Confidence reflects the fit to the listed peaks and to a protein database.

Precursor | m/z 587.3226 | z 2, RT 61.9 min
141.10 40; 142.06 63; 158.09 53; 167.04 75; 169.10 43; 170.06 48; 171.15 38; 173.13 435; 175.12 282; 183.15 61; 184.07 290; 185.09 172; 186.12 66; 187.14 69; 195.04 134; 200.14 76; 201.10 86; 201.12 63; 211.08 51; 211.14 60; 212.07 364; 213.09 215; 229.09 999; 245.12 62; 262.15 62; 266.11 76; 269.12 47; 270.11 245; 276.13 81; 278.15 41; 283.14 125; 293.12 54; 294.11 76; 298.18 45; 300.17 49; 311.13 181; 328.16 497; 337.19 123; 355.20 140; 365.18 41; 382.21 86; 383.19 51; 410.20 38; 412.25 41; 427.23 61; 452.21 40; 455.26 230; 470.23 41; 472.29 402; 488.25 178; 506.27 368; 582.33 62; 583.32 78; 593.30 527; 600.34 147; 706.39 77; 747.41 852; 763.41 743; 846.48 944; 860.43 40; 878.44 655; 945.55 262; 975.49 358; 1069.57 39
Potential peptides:
#1 NNVVFQPLSR [secure]
Modifications: none | Theoretical neutral mass: 1172.6302 Da | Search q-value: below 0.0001 | Observed mass: 1172.631 Da
Annotation: 229.09: b2 | 846.48: y7 | 747.41: y6 | 328.16: b3 | 173.13: internal-LS-28 | 472.29: y4 | 212.07: b2-17 | 175.12: y1 | 945.55: y8 | 455.26: y4-17 | 311.13: b3-17 | 600.34: y5 | 201.10: a2 | 276.13: internal-FQ | 583.32: y5-17 | 201.12: internal-LS | 582.33: y5-18 | 245.12: y2-17 | 262.15: y2 | 427.23: b4 | 183.15: internal-PL-28 | 211.14: internal-PL | 158.09: y1-17 | 211.08: b2-18 | 300.17: a3 | 298.18: internal-PLS | 410.20: b4-17

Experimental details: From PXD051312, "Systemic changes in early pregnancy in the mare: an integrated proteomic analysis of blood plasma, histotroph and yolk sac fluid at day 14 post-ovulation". Source organism: Equus caballus. The study examines systemic proteome changes in early equine pregnancy by comparing blood plasma from pregnant and non-pregnant Thoroughbred mares at day 14 after ovulation. Plasma results were aligned with proteomes of uterine fluid (histotroph) and conceptus yolk sac fluid from 14-day pregnant mares. The sample was digested using trypsin. Fragmentation type: HCD.